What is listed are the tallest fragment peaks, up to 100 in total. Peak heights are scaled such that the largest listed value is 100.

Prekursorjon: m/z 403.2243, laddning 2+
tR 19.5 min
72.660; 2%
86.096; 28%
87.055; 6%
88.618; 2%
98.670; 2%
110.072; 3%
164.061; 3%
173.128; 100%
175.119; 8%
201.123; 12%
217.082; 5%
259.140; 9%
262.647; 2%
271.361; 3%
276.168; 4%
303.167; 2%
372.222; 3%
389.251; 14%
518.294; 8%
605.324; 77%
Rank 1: SLSEITR (50%); else SISEITR (50%)
The I/L forms fit the peaks equally well.
Identified fragments, taking the likeliest candidate:
y1: 175.119
y2: 276.168
y3: 389.251
y4: 518.294
y5: 605.324
y5^2+: 303.167
b2: 201.123
y2-NH3: 259.140
y3-NH3: 372.222
a2: 173.128
internal SE: 217.082
imm. L/I: 86.096

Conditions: The sample was prepared from Arabidopsis thaliana. Conditions of this sample: material: seedlings; time: 1 week old; genotype: wild type; treatment: GFP-Trap pull-down; extract: GFP-Trap immunoprecipitate, on-bead digest. Digestion protease: trypsin. The spectra come from Orbitrap Eclipse, and fragmentation was by HCD.